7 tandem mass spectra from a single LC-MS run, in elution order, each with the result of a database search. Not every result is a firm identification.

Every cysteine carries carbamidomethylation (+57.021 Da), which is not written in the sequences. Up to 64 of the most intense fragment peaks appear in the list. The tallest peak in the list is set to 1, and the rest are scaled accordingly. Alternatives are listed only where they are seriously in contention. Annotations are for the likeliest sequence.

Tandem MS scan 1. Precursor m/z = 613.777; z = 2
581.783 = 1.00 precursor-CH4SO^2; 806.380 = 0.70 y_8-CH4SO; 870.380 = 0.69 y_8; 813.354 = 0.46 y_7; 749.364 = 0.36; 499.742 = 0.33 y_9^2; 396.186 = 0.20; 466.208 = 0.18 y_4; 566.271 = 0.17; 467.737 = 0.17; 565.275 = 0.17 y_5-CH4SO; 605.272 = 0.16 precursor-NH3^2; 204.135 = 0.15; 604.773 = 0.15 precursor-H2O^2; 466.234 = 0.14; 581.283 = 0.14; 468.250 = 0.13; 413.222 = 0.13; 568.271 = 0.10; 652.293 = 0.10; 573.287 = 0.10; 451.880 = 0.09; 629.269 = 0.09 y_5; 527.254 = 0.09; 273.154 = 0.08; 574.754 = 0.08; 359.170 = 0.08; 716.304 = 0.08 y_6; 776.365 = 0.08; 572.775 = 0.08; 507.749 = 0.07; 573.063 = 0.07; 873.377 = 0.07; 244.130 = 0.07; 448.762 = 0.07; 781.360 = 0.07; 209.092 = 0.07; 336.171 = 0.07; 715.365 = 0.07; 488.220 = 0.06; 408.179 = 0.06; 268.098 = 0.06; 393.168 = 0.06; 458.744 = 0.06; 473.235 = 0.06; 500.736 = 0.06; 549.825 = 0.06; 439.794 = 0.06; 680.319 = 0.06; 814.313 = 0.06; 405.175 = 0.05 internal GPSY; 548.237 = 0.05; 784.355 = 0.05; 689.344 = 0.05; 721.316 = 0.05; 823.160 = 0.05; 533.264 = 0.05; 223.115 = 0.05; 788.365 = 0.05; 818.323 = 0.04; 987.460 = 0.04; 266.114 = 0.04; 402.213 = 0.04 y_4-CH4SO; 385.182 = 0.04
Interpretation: (carb)-ANKGPSYGM(ox)SR
Conf.: 0.65
Also possible: ANK(carb)GPSYGM(ox)SR (0.05)
Too few site-determining ions to place the modification firmly.

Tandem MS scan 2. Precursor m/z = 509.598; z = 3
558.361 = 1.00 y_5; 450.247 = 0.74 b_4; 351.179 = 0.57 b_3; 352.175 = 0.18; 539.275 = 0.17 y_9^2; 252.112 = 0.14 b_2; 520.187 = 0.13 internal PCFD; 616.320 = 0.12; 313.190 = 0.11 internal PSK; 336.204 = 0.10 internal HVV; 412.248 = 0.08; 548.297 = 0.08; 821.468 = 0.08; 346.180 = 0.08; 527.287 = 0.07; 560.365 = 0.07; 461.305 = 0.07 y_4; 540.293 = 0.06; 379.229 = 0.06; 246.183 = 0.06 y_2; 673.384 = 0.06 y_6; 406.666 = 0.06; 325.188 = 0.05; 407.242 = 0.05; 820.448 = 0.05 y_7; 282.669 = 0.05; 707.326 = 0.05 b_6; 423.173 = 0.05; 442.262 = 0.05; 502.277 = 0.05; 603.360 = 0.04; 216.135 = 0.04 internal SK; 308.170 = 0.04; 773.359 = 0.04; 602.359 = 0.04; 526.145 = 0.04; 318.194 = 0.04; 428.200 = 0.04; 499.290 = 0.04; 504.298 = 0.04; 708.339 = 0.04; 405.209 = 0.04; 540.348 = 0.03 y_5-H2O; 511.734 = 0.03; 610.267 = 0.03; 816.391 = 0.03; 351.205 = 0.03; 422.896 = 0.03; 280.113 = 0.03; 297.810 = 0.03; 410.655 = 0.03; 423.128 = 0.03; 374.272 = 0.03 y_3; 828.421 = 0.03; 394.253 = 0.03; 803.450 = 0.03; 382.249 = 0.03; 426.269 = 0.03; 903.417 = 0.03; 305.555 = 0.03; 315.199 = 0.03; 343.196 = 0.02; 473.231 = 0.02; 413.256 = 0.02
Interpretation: (carb)-AHVVPCFDPSKVK
Conf.: 0.90
Cleavages seen: 9 of 12

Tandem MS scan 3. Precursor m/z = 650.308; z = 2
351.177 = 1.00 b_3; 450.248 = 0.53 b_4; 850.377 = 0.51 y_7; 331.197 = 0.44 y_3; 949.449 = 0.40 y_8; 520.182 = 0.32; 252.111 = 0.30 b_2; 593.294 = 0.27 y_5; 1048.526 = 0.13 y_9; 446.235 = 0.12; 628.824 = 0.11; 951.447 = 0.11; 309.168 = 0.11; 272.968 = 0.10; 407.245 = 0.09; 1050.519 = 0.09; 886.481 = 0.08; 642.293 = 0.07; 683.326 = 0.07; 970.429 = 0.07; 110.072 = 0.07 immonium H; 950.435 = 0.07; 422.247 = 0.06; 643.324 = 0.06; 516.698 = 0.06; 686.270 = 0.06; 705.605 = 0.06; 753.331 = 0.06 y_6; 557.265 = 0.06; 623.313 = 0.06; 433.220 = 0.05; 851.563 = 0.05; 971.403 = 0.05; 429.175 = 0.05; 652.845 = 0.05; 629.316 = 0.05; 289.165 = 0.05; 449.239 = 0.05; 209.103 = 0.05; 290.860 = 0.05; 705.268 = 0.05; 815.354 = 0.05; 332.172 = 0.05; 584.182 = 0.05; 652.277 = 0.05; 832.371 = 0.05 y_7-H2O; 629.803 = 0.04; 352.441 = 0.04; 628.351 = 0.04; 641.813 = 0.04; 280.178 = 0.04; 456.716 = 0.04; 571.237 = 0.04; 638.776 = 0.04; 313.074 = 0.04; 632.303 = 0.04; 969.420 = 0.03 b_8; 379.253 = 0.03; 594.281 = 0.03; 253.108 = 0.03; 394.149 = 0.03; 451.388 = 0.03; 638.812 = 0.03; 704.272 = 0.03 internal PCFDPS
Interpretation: (carb)-AHVVPCFDPSK
Conf.: 0.90
Cleavages seen: 6 of 10

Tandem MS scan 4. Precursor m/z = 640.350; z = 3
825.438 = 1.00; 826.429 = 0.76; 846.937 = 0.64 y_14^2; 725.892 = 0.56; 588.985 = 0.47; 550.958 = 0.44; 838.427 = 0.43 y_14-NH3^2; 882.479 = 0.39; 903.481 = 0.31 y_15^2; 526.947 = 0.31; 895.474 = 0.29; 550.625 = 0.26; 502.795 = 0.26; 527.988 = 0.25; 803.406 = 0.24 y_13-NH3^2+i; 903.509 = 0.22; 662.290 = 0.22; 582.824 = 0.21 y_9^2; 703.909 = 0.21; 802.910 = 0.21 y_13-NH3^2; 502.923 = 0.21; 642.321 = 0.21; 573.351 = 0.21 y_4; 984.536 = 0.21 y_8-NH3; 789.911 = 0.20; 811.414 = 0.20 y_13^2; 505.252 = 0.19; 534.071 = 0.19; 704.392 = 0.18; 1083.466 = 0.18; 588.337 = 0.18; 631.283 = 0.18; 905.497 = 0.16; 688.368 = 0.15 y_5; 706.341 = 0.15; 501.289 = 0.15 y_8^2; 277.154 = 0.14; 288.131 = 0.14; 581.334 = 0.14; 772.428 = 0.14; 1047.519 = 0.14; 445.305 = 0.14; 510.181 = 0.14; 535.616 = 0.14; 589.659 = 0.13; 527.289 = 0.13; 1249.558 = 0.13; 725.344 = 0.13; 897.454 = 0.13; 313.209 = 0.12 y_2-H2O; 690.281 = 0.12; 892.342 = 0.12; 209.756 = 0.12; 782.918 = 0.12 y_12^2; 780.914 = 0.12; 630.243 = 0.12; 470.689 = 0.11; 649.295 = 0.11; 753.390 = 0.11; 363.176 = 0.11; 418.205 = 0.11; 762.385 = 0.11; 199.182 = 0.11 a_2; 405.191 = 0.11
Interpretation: ILAGDK(carb)NYITVDELRR
Conf.: 0.80
Also possible: (carb)-ILAGDKNYITVDELRR (0.05)
Too few site-determining ions to place the modification firmly.

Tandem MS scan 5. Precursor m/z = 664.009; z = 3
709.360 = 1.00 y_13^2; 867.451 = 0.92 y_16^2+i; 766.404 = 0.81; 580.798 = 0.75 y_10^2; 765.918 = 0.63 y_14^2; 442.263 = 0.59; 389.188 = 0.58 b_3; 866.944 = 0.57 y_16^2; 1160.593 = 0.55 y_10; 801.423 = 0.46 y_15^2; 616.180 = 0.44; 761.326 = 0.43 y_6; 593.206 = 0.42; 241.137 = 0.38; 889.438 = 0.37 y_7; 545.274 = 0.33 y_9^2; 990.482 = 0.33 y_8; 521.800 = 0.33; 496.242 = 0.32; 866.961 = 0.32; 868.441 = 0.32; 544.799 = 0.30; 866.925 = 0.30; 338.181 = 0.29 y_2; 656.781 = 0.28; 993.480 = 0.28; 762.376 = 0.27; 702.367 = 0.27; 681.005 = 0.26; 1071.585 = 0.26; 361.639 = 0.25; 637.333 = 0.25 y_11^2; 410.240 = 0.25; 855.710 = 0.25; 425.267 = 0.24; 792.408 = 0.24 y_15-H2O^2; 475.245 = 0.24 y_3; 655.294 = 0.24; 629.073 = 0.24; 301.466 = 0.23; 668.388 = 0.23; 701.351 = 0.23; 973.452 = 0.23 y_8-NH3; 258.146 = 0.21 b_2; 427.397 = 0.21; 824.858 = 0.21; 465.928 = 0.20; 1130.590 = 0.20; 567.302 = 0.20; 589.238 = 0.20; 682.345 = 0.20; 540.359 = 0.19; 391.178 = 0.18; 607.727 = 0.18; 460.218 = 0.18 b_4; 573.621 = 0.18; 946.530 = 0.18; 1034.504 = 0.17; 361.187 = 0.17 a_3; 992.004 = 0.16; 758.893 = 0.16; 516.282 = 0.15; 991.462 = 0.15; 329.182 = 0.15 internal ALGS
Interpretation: (carb)-TLMALGSLAVTKNDGHYR
Conf.: 0.85
Cleavages seen: 12 of 17

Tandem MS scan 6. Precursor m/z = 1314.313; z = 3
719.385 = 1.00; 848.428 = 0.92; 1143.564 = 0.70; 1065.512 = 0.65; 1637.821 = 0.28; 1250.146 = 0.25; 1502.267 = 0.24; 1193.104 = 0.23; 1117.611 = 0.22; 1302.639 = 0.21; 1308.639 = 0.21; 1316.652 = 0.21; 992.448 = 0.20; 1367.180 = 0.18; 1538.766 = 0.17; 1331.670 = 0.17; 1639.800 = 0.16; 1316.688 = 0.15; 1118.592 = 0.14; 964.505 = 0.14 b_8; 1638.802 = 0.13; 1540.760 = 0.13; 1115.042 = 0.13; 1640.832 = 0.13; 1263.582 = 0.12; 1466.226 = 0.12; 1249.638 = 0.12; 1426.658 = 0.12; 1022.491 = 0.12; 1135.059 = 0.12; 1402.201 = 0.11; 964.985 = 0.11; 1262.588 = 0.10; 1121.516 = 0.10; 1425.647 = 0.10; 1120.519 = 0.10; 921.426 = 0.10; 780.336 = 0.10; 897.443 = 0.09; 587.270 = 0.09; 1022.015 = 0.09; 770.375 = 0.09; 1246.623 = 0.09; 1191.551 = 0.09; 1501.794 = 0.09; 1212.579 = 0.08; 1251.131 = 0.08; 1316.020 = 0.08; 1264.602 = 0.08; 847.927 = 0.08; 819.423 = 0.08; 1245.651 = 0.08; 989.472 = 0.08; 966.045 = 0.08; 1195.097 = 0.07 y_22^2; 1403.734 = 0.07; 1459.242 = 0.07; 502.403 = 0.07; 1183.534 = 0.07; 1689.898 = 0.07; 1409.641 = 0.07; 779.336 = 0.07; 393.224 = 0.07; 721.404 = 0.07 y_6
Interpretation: VEPIPWNQAEGDLTPDEVVSLVSQGLQ(deam)EGERDFGVK at M+2
Conf.: 0.30
Also possible: VEPIPWNQAEGDLTPDEVVSLVSQ(deam)GLQEGERDFGVK at M+2 (0.25)

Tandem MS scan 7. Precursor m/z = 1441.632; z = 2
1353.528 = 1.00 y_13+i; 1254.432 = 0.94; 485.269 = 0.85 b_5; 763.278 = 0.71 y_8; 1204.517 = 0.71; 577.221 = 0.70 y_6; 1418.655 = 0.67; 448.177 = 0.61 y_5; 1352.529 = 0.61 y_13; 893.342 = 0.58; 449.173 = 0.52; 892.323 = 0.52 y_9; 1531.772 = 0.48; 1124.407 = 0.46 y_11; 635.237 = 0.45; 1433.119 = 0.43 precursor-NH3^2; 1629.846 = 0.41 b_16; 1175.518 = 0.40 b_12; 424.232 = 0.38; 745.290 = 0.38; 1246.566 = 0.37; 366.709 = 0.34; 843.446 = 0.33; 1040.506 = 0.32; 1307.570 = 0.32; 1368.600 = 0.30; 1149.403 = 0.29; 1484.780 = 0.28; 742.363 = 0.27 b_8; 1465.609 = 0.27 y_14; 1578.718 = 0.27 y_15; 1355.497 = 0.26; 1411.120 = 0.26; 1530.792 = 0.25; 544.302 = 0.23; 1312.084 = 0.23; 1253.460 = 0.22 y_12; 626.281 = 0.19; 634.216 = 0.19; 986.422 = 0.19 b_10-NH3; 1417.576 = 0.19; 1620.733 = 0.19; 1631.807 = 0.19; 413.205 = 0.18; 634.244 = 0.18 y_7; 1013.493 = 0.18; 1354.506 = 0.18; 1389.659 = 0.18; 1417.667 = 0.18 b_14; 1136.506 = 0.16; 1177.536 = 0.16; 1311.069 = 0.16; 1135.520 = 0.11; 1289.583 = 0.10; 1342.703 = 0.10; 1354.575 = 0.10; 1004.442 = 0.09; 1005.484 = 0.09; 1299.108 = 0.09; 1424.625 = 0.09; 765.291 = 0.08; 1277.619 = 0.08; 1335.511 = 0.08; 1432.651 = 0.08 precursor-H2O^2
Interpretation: AVNSLGEATCTAELIVETMEEGEGEGGE
Conf.: 0.90
Cleavages seen: 13 of 27

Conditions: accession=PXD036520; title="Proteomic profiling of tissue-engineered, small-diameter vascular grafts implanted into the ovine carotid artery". The sample derives from Ovis aries. Protease: trypsin. These spectra were measured on timsTOF Pro.